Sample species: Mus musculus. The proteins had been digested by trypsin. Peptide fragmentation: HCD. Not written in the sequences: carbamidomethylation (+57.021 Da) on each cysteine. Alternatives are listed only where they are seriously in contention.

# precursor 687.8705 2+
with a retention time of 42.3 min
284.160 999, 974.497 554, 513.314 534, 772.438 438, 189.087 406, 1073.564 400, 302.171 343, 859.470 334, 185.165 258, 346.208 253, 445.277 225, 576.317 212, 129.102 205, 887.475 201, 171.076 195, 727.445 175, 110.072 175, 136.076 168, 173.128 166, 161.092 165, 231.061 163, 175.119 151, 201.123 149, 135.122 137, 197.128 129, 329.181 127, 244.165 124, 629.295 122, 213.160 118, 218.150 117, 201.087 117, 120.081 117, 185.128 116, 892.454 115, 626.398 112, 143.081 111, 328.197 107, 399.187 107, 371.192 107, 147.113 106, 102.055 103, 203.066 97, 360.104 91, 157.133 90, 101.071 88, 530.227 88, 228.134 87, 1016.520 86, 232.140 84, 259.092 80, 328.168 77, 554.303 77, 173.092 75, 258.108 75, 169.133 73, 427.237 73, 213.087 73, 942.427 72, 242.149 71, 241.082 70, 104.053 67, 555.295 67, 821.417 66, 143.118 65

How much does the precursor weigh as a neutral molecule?
1373.726 Da [(m/z − 1.00728) × 2].

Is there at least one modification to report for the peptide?
None to report.

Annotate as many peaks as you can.
y1 147.113
y2 218.150
y3 346.208
y4 445.277
y5 576.317
y7 772.438
y8 859.470
y9 974.497
y10 1073.564
b2 189.087
b3 302.171
y1-H2O 129.102
y2-NH3 201.123
y3-H2O 328.197
y3-NH3 329.181
b2-H2O 171.076
b3-H2O 284.160
a2 161.092
int(PV-CO) 169.133
int(IV-CO) 185.165
int(PV) 197.128
int(DS) 203.066
int(IV) 213.160
int(VQ) 228.134
int(PVM) 328.168
int(VDSP) 399.187
int(PVMV) 427.237
int(PVMVQ) 555.295
imm Q 101.071
imm M 104.053

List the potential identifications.
TSIVDSPVMVQAK, probability 99%

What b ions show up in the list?
b2 and b3.